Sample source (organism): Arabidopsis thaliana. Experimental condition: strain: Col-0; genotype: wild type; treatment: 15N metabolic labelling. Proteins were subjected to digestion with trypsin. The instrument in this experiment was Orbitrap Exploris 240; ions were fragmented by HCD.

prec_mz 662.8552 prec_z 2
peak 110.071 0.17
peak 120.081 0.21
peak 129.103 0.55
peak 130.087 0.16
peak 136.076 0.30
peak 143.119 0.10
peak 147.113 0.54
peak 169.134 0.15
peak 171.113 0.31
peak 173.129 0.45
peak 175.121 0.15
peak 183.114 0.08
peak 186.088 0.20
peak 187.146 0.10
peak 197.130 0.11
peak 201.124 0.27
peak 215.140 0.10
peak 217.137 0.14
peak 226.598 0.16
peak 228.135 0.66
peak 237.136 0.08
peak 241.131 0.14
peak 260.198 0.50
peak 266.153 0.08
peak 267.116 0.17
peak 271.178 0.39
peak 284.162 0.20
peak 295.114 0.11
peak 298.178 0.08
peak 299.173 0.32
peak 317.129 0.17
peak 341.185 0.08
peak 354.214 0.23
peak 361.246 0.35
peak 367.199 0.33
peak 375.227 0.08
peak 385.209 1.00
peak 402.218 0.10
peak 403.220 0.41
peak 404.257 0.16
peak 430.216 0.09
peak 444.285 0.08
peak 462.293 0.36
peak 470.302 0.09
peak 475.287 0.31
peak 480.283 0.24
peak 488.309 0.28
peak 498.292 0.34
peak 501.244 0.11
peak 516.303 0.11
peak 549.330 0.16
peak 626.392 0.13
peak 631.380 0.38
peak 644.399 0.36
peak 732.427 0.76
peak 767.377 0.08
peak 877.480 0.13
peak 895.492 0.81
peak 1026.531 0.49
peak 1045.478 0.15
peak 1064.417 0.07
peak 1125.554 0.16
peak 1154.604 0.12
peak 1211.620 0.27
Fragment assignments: 895.492 -> y9 | 732.427 -> y8 | 228.135 -> b3 | 129.103 -> y1-H2O | 147.113 -> y1 | 1026.531 -> y10 | 271.178 -> a4 | 631.380 -> y7 | 299.173 -> b4 | 475.287 -> y5 | 171.113 -> b2 | 136.076 -> immonium Y | 1211.620 -> y13 | 186.088 -> internal GGA | 317.129 -> internal GGAM | 130.087 -> y1-NH3 | 404.257 -> y4 | 877.480 -> y9-H2O | 1154.604 -> y12 | 402.218 -> a5 | 143.119 -> a2 | 430.216 -> b5
Peptide call: LGGAMYTGVAGTVK, probability 99%
Molecular formula: C58H97N15O18S | Share of listed intensity explained: 46% | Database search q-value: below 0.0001 | Precursor neutral mass: 1323.696 Da